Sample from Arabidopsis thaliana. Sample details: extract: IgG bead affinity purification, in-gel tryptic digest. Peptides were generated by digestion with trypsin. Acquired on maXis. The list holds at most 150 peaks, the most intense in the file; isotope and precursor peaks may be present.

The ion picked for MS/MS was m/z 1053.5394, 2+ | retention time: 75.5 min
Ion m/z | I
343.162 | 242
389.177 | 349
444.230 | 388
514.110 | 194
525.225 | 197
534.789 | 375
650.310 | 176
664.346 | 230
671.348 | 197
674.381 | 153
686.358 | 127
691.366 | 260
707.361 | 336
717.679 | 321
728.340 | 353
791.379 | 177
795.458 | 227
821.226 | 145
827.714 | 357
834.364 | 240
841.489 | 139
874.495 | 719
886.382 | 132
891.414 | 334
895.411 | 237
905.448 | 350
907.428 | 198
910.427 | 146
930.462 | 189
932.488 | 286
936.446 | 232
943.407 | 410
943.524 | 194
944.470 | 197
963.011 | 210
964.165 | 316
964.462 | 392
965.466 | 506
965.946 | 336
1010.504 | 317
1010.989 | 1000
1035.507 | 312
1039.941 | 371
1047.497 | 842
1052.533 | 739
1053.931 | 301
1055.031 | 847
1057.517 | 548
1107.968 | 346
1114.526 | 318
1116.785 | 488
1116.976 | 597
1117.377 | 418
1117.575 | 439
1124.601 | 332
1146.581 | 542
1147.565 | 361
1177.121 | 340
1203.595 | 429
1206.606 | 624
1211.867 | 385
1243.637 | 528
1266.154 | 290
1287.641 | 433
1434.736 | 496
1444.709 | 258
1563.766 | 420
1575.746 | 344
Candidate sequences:
* LTNTLEFYSYTISDLLGR (90%)
Elemental formula: C96H148N22O31; Monoisotopic mass: 2105.0681 Da; Explained intensity: 14%; Cleavages seen: 5 of 17; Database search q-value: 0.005; Order not fixed by the main ion series: L1-L5, S9-Y10, T11-R18
Peak labels: 874.495 y8 | 965.466 b8-NH3 | 1434.736 y12 | 1287.641 y11 | 1563.766 y13 | 964.462 b8-H2O | 1124.601 y10